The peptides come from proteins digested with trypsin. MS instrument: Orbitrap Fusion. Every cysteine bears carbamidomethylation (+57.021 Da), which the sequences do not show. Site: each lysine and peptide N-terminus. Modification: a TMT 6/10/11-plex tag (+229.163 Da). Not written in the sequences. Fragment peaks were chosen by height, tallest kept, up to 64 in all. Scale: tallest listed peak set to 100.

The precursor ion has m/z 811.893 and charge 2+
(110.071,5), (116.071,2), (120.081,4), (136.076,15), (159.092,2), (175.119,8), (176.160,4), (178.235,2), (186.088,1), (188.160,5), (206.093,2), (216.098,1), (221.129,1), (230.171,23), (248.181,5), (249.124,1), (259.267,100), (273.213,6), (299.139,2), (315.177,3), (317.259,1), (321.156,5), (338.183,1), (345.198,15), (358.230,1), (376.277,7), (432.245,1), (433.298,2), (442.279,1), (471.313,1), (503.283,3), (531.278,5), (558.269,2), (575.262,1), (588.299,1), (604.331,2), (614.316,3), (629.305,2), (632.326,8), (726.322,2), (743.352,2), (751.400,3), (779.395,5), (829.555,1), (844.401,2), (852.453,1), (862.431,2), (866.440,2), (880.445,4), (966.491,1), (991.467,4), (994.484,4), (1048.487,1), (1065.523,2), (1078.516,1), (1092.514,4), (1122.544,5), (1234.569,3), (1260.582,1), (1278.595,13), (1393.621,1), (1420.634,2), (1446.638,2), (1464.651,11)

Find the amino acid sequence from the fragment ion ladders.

A precursor at m/z 811.893 with charge 2+ means a neutral mass of 1621.771 Da.

Beginning at water plus a proton (19.018), read the y ions from the C-terminus:
y1 175.119: +156.101 = R
y2 338.183: +163.064 = Y
y4 558.269: +220.086 = possibly G + Y (order not shown)
y5 629.305: +71.036 = A
y6 743.352: +114.047 = N
y7 844.401: +101.049 = T
y8 991.467: +147.066 = F
y9 1092.514: +101.047 = T
y10 1278.595: +186.081 = W
Last y ion to MH+: 344.18 = D with the terminal +229.16

b-ion ladder, read starting at the N-terminus, from a single proton (1.007):
b1 345.198: +344.191 = D with the terminal +229.16
b2 531.278: +186.080 = W
b3 632.326: +101.048 = T
b4 779.395: +147.069 = F
b5 880.445: +101.050 = T
b6 994.484: +114.039 = N
b7 1065.523: +71.039 = A
b8 1122.544: +57.021 = G
Interval from the last b ion to the full peptide (MH+ less H2O): 482.22 = residues not identified by this step

b 1122.544 plus y 338.183 differs from the neutral mass plus two protons by 163.06 = Y

The matched sequence, DWTFTNAGYYR, has a theoretical mass of 1621.773 Da.

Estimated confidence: 0.99
Labelled peaks: 175.12 y1, 338.18 y2, 558.27 y4, 629.31 y5, 743.35 y6, 844.40 y7, 991.47 y8, 1092.51 y9, 1278.60 y10, 345.20 b1, 531.28 b2, 632.33 b3, 779.40 b4, 880.45 b5, 994.48 b6, 1065.52 b7, 1122.54 b8, 321.16 y2-17, 726.32 y6-17, 1260.58 y10-18, 614.32 b3-18, 862.43 b5-18, 1048.49 b7-17, 503.28 a2, 604.33 a3, 751.40 a4, 852.45 a5, 966.49 a6, 120.08 immonium F, 136.08 immonium Y, 159.09 immonium W, 230.17 intact tag